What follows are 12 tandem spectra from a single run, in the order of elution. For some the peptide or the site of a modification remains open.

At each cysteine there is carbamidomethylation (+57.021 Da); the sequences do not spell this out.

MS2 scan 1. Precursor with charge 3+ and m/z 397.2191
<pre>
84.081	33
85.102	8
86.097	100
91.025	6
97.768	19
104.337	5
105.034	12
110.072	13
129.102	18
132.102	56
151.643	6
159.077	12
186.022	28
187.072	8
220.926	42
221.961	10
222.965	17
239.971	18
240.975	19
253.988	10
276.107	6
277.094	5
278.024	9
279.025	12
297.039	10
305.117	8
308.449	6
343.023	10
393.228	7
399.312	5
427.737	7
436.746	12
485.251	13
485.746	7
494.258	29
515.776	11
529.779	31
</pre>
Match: unassigned
Measured neutral mass: 1188.635 Da

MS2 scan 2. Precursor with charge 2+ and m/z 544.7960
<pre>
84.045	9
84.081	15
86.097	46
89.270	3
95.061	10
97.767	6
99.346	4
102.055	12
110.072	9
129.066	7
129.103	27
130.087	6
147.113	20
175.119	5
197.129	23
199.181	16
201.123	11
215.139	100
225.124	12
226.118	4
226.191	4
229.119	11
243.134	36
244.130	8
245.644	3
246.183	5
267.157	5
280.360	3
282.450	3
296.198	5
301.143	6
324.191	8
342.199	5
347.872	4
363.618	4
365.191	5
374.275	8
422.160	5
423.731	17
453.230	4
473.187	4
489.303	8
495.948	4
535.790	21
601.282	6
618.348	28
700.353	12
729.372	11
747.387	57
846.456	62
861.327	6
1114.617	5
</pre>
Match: EIVEEDKVK (prob. 0.99)
PTMs: none | Intensity explained: 77% | Measured neutral mass: 1087.577 Da
Peak annotations: E-H2O immonium (84.045), K-NH3 immonium (84.081), L/I immonium (86.097), a1+ (102.055), y1-H2O+ (129.103), y1-NH3+ (130.087), y1+ (147.113), internal VE-CO (201.123), a2+ (215.139), b2-H2O+ (225.124), internal VE (229.119), b2+ (243.134), internal DK (244.130), y2+ (246.183), b3-H2O+ (324.191), b3+ (342.199), y6-H2O++ (365.191), y3+ (374.275), y7++ (423.731), b4-H2O+ (453.230), internal VEED (473.187), y4+ (489.303), precursor-H2O++ (535.790), y5+ (618.348), y6-H2O+ (729.372), y6+ (747.387), y7+ (846.456)

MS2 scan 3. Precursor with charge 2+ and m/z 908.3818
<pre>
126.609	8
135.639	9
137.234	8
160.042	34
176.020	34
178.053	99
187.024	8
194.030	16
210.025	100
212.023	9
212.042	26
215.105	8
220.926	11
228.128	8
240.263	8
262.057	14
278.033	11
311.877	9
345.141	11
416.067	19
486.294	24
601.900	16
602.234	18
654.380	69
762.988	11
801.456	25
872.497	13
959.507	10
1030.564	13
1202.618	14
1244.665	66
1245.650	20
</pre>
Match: unassigned
Measured neutral mass: 1814.749 Da

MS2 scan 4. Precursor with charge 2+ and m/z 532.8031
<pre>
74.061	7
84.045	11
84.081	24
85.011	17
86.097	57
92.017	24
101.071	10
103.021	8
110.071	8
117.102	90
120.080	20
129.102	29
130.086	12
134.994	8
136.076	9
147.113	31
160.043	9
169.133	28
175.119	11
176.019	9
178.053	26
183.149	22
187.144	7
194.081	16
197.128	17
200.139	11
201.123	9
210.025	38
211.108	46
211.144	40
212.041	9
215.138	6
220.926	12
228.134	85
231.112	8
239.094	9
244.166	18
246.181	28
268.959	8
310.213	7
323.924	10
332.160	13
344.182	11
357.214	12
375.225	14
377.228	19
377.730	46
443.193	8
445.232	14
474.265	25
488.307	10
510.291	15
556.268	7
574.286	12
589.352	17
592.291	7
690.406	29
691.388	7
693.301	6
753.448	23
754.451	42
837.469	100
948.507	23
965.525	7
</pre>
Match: VQFTTLEVK (prob. 0.99)
PTMs: none | Intensity explained: 47% | Measured neutral mass: 1063.592 Da
Peak annotations: T immonium (74.061), E-H2O immonium (84.045), K-NH3 immonium (84.081), L/I immonium (86.097), Q immonium (101.071), F immonium (120.080), y1-H2O+ (129.102), y1-NH3+ (130.086), y1+ (147.113), a2+ (200.139), b2-NH3+ (211.108), b2+ (228.134), y2+ (246.181), internal TLE (344.182), y3-H2O+ (357.214), y3+ (375.225), y8-H2O++ (474.265), y4+ (488.307), y5+ (589.352), y6+ (690.406), y7+ (837.469), y8-NH3+ (948.507), y8+ (965.525)

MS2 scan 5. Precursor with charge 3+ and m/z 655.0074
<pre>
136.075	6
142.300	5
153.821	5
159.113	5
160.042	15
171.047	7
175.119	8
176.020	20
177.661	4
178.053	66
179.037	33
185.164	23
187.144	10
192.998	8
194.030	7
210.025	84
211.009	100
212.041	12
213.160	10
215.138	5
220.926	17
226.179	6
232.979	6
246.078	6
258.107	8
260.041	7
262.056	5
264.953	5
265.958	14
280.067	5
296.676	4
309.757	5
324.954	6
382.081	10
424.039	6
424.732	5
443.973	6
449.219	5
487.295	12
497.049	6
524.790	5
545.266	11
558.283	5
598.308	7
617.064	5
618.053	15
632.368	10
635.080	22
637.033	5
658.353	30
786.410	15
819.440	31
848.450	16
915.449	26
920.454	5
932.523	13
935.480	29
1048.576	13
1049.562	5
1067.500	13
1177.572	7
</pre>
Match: RAESTIQELSSESERLK (prob. 0.90)
PTMs: none | Intensity explained: 20% | Measured neutral mass: 1962.000 Da
Peak annotations: y7++ (424.732), b8-H2O++ (449.219), y9++ (524.790), b5+ (545.266), b10++ (558.283), y5+ (632.368), b6+ (658.353), b7+ (786.410), y7+ (848.450), b8+ (915.449), y8+ (935.480), y9+ (1048.576)

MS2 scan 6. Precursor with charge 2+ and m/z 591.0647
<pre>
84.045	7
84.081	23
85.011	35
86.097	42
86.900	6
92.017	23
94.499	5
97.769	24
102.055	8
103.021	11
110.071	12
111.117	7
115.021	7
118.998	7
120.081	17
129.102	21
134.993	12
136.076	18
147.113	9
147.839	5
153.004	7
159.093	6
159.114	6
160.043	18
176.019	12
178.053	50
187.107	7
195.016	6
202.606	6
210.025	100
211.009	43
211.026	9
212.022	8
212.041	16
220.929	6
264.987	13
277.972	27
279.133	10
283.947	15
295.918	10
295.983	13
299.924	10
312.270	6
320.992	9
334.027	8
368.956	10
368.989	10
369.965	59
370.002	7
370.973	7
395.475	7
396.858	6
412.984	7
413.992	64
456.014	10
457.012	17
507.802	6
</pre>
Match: none found
Measured neutral mass: 1180.115 Da

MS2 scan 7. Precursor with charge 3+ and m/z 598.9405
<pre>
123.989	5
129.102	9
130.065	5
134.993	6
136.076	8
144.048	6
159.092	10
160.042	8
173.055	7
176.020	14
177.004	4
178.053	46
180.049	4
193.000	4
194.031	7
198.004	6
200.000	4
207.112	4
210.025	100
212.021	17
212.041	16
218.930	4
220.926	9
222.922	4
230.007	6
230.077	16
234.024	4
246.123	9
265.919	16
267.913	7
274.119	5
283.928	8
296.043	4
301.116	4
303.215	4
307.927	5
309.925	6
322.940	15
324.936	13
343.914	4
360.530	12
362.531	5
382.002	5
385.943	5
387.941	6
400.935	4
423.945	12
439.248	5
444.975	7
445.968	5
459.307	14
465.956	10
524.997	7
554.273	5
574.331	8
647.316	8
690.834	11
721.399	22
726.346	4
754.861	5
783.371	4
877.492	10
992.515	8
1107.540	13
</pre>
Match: unknown
Measured neutral mass: 1793.800 Da

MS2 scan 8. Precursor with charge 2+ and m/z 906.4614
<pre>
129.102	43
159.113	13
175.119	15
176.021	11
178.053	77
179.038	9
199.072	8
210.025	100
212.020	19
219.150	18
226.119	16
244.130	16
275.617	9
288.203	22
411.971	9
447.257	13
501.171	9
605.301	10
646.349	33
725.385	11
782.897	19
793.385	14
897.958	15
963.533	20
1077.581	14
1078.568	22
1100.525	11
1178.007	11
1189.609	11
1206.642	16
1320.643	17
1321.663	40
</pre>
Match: KTFNDEIVSLSSCRR (prob. 0.75); anything else (prob. 0.25)
Measured neutral mass: 1810.908 Da
Peak annotations: y1+ (175.119), precursor-NH3++ (897.958), y9+ (1077.581), y10-NH3+ (1189.609), y10+ (1206.642), b12+ (1321.663)

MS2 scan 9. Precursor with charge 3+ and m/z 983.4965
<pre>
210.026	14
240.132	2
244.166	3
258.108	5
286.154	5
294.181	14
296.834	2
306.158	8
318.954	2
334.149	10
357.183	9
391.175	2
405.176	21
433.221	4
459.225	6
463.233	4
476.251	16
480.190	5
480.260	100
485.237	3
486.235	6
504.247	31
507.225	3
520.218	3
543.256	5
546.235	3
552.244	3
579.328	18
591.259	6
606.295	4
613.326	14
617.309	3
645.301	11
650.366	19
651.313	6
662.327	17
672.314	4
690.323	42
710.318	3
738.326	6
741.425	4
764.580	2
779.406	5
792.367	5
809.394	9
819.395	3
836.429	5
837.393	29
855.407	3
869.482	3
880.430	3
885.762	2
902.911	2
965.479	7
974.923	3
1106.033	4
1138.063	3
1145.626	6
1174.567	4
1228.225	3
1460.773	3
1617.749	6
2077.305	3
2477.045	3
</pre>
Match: unassigned
Measured neutral mass: 2947.468 Da

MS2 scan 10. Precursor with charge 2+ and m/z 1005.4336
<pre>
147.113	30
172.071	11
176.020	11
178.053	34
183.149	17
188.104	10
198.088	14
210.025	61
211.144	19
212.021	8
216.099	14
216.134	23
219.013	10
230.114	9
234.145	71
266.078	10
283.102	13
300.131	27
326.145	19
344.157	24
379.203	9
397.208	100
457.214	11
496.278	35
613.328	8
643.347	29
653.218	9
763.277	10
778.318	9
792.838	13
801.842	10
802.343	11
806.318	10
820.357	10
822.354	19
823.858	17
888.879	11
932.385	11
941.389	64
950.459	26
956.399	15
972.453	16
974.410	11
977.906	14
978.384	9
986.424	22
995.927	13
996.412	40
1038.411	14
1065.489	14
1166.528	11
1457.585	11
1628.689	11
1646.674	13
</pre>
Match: SGM(ox)ASNSSVGCSLIDMYSK (prob. 0.15); SGMASNSSVGCSLIDM(ox)YSK (prob. 0.15); anything else (prob. 0.70)
Positional isomers that this scan does not fully resolve.
Measured neutral mass: 2008.853 Da
Peak annotations, assuming the first: y1+ (147.113), y2-H2O+ (216.134), y2+ (234.145), y3-H2O+ (379.203), y3+ (397.208), precursor-H2O++ (996.412)

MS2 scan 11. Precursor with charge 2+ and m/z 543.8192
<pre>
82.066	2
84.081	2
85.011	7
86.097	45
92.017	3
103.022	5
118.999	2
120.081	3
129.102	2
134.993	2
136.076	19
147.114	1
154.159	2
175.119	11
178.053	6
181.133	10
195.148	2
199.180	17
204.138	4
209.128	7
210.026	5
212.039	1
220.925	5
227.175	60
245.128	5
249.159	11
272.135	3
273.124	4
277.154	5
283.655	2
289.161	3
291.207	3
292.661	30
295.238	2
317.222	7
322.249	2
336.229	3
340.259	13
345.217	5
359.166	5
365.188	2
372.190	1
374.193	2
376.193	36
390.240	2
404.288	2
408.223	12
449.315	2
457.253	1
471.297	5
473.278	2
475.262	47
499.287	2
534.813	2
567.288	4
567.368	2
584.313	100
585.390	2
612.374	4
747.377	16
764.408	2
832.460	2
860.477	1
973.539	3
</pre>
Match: not identified
Measured neutral mass: 1085.624 Da

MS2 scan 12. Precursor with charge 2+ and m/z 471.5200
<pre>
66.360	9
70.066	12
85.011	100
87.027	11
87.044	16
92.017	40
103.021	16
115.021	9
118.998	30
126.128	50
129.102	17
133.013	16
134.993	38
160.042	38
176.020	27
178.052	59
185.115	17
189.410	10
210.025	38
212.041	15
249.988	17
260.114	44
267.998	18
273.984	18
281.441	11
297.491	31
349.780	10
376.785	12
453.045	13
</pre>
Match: unassigned
Measured neutral mass: 941.025 Da

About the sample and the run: The material is from Arabidopsis thaliana. The sample: material: flowers, immunoprecipitated. Proteolytic enzyme: trypsin. The instrument in this experiment was Q Exactive.